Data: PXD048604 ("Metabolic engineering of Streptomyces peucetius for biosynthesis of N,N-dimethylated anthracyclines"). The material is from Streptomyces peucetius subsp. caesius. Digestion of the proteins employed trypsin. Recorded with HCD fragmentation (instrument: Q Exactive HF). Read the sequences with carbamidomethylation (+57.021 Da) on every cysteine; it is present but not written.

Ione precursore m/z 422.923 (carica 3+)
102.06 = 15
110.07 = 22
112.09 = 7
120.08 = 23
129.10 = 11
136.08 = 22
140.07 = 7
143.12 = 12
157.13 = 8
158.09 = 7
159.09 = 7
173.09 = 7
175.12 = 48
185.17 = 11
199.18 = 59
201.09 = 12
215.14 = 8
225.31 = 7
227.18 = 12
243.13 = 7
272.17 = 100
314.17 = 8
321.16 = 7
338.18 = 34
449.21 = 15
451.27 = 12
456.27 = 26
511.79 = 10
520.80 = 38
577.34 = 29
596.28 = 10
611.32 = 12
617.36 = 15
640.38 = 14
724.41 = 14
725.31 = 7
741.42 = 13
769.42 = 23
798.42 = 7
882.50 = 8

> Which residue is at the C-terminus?
Arginine, symbol R.

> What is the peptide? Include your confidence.
LLEAVIAREPR (confidence 99%)

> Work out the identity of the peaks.
| m/z | ion |
|---|---|
| 102.06 | Imm-E |
| 112.09 | Imm-R-NH3 |
| 158.09 | y1-NH3 |
| 173.09 | internal-EA-CO |
| 175.12 | y1 |
| 199.18 | a2 |
| 201.09 | internal-EA |
| 215.14 | internal-LE-CO |
| 227.18 | b2 |
| 243.13 | internal-LE |
| 272.17 | y2 |
| 314.17 | internal-LEA |
| 456.27 | y8²⁺ |
| 511.79 | y9-H2O²⁺ |
| 520.80 | y9²⁺ |
| 577.34 | y10²⁺ |
| 611.32 | y5-NH3 |
| 724.41 | y6-NH3 |

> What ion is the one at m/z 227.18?
m/z 227.18 corresponds to b2, i.e. the first 2 residues (LL), charge 1+.